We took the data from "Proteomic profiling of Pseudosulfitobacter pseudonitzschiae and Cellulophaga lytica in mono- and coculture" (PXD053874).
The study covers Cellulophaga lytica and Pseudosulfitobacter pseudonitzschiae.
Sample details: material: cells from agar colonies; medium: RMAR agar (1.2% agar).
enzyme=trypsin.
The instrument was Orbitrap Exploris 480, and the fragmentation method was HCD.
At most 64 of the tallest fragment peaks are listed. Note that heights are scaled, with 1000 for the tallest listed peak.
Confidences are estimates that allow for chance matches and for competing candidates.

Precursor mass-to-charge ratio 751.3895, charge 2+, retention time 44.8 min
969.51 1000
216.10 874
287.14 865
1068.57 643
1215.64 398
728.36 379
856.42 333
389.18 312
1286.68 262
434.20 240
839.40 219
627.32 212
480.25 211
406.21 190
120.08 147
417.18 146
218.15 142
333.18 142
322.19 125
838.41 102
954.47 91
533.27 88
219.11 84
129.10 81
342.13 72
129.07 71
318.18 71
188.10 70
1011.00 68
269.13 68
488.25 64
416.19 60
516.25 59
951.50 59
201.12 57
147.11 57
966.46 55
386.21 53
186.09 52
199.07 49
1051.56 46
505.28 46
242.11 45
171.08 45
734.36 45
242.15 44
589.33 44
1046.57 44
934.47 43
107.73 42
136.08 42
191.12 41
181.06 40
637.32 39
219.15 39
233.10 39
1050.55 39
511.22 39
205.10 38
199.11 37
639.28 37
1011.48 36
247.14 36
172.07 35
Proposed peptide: TNAFVLQTFFDAK, probability 99%
Formula: C71H104N16O20; Monoisotopic mass: 1500.7613 Da; Intensity explained: 82%; Protein's organism: Cellulophaga lytica
Fragment annotation: 147.11 -> y1 | 218.15 -> y2 | 333.18 -> y3 | 480.25 -> y4 | 627.32 -> y5 | 728.36 -> y6 | 856.42 -> y7 | 969.51 -> y8 | 1068.57 -> y9 | 1215.64 -> y10 | 1286.68 -> y11 | 216.10 -> b2 | 287.14 -> b3 | 434.20 -> b4 | 533.27 -> b5 | 129.10 -> y1-H2O | 201.12 -> y2-NH3 | 838.41 -> y7-H2O | 839.40 -> y7-NH3 | 951.50 -> y8-H2O | 199.07 -> b2-NH3 | 269.13 -> b3-H2O | 416.19 -> b4-H2O | 417.18 -> b4-NH3 | 516.25 -> b5-NH3 | 188.10 -> a2 | 406.21 -> a4 | 505.28 -> a5 | 186.09 -> NA internal | 191.12 -> AF-CO internal | 219.11 -> AF internal | 219.15 -> FV-CO internal | 242.15 -> LQ internal | 247.14 -> FV internal | 318.18 -> AFV internal | 511.22 -> TFFD internal | 120.08 -> immonium F